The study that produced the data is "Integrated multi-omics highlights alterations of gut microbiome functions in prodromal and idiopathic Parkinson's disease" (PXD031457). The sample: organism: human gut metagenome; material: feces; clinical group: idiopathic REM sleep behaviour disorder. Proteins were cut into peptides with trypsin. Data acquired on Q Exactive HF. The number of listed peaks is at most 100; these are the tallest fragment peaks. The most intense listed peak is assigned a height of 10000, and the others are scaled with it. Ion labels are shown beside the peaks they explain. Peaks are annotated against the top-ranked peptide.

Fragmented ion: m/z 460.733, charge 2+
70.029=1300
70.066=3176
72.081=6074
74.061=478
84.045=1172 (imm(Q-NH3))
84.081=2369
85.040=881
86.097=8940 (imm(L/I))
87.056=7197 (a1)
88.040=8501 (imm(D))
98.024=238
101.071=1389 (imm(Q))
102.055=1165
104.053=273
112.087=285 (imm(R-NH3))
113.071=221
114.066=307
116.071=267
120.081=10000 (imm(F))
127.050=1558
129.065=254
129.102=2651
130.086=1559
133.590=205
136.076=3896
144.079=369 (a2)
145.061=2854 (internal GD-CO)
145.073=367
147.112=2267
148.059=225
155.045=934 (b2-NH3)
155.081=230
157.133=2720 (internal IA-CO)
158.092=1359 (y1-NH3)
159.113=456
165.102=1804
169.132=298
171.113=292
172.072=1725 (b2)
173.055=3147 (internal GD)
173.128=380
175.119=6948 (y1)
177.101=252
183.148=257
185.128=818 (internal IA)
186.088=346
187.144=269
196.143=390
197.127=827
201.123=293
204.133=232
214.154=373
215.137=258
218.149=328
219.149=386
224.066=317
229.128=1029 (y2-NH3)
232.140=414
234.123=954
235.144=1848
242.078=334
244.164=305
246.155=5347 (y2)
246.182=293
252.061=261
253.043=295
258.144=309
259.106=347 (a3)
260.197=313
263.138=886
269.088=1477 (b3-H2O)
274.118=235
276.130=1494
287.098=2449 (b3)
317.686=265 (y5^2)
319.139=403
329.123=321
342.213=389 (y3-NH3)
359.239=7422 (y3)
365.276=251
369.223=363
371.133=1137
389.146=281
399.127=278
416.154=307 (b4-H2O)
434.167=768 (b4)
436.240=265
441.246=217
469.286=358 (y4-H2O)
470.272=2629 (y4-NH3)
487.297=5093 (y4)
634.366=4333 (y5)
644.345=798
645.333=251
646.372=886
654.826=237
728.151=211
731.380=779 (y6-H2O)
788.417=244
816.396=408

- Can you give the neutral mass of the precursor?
  919.451 Da, found by subtracting 1.00728 from the m/z and multiplying the difference by 2.

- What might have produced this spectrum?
  NGDFQIAR (confidence 99%)

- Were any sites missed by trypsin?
  Missed cleavages: none.

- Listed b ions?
  b2, b3 and b4.